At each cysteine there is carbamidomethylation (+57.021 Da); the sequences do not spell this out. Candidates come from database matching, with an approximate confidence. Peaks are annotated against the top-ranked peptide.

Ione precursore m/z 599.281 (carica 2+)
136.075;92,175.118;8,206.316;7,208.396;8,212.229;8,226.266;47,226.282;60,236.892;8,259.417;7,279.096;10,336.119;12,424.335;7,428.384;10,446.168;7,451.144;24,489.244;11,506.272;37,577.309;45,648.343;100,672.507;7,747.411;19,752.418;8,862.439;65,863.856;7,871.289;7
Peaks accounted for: 175.118 = y1 | 506.272 = y4 | 577.309 = y5 | 648.343 = y6 | 747.411 = y7 | 862.439 = y8 | 336.119 = b3 | 451.144 = b4 | 489.244 = y4-NH3 | 279.096 = internal-YD | 136.075 = immonium Y
ID: DGYDVAAPYAR (99%)
Bond coverage: 6 of 10

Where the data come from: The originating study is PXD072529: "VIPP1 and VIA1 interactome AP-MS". Organisms in this study: Synechocystis sp. PCC 6803 and Chlamydomonas reinhardtii. Sample conditions: extract: co-immunoprecipitation eluate, in-gel trypsin digest. The sample was digested using trypsin. Fragmentation = HCD.